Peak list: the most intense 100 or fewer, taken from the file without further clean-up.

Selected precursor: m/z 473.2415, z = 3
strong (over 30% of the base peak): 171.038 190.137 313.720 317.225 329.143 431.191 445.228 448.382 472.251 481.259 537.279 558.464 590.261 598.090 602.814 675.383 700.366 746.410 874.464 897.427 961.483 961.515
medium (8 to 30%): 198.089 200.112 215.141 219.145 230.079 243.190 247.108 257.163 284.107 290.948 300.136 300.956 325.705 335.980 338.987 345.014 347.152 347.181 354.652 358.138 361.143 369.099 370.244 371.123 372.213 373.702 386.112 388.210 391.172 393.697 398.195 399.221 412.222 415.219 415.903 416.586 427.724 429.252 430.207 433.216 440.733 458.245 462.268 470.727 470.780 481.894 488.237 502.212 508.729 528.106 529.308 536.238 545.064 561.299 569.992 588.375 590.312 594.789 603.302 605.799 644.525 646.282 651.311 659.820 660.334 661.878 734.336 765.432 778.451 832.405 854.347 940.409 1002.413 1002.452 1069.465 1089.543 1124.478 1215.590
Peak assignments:
y3: 317.23
y6: 675.38
y7: 746.41
y8: 874.46
y9: 961.52
y9^2+: 481.26
y10: 1089.54
y12^2+: 659.82
b3: 329.14
y4-NH3: 415.22
y12-NH3^2+: 651.31
Plausible peptides:
- VNDQSQASRN[Deamidated]GLK (probable, 85%)
Molecular formula: C56H96N20O23
Theoretical neutral mass: 1416.6957 Da
Error: +4.9 ppm
Intensity explained: 15%
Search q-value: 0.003
Species: Rattus norvegicus
Residues the ladder does not order: N2-D3, S8-N10, G11-K13

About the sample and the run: organism=Rattus norvegicus. Conditions of this sample: strain: Sprague-Dawley; material: liver tissue. For digestion, trypsin was used. The mass spectrometer was impact II.